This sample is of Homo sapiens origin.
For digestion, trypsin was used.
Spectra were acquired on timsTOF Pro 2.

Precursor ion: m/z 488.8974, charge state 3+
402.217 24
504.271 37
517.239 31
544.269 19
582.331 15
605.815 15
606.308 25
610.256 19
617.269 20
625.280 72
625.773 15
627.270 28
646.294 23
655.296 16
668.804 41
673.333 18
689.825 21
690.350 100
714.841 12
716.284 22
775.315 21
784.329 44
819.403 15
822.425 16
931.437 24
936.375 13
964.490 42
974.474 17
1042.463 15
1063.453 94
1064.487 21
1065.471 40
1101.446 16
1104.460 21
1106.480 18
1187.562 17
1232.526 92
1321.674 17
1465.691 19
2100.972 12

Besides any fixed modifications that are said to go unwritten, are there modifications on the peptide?
No, none.

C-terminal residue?
Lysine [K].

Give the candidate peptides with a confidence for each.
- SKWDEEWDKNK (prob. 0.99)

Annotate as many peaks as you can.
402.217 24 b3
504.271 37 y4
517.239 31 b4
544.269 19 ?
582.331 15 ?
605.815 15 ?
606.308 25 ?
610.256 19 ?
617.269 20 ?
625.280 72 y9 2+
625.773 15 ?
627.270 28 ?
646.294 23 b5
655.296 16 ?
668.804 41 ?
673.333 18 y5-NH3
689.825 21 ?
690.350 100 y5
714.841 12 ?
716.284 22 ?
775.315 21 b6
784.329 44 ?
819.403 15 y6
822.425 16 ?
931.437 24 ?
936.375 13 ?
964.490 42 ?
974.474 17 ?
1042.463 15 ?
1063.453 94 y8
1064.487 21 ?
1065.471 40 ?
1101.446 16 ?
1104.460 21 ?
1106.480 18 ?
1187.562 17 ?
1232.526 92 y9-NH3
1321.674 17 ?
1465.691 19 ?
2100.972 12 ?

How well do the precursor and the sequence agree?
theoretical_mz=488.8966; error=+1.5 ppm.